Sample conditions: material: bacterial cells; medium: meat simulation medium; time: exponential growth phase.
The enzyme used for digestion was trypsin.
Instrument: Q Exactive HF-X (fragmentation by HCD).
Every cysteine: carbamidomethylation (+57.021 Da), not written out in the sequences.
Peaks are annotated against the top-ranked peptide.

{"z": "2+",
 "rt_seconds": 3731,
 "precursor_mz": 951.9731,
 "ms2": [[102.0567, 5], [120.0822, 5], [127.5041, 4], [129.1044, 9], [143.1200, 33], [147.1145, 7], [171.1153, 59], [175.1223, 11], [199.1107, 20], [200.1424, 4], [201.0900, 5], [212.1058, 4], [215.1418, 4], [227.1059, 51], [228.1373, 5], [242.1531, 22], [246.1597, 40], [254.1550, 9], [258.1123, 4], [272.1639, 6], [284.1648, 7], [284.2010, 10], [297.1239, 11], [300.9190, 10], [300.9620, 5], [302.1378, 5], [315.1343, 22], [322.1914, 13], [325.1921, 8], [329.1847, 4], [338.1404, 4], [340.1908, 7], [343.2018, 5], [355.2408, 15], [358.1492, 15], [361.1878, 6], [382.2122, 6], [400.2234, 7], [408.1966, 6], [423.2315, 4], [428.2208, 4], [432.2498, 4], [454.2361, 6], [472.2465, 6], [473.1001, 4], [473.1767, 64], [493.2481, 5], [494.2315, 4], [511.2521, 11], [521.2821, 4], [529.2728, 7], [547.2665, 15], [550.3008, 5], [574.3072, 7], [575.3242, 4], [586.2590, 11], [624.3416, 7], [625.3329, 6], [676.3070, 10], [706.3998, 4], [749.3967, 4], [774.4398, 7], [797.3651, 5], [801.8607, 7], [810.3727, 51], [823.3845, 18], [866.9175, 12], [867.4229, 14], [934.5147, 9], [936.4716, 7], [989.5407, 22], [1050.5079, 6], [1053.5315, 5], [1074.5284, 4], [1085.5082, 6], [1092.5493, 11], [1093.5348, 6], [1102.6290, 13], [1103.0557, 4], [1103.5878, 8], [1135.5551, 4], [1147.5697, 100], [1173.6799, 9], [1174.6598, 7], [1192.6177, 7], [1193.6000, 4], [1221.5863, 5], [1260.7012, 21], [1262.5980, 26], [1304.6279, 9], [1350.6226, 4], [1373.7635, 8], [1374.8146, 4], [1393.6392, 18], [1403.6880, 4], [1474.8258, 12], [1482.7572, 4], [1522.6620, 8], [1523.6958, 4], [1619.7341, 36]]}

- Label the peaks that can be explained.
  y1 +R = 175.12 | y2 +A = 246.16 | y3 +D = 361.19 | y4 +W = 547.27 | y6 +FE = 823.38 | y7 +L = 936.47 | y8 +N = 1050.51 | y9 +P = 1147.57 | y10 +D = 1262.60 | y11 +M = 1393.64 | y13 +PE = 1619.73 | y13++ = 810.37 | y14++ +L = 866.92 | b2 +AV = 171.12 | b3 +L = 284.20 | y13-NH3++ = 801.86 | a2 = 143.12 | int(PE-CO) = 199.11 | int(NL-CO) = 200.14 | int(PN) = 212.11 | int(PE) = 227.11 | int(NL) = 228.14 | int(PNL) = 325.19 | int(LPE) = 340.19 | int(PEM) = 358.15 | int(PEMD) = 473.18 | Imm-E = 102.06 | Imm-F = 120.08 | y14++ isotope = 867.42

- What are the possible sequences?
  AVLPEMDPNLFEWDAR
Certainty: 0.99
Other possibilities: n/a
Probable second peptide in the scan: EANITLSAISQSINALEK (2+, m/z 951.52): y1 = 147.11 | b2 = 201.09 | b3 = 315.13 | b4 = 428.22 | b5 = 529.27 | y9 = 989.54 | y10 = 1102.63 | y12 = 1260.70 | y14 = 1474.83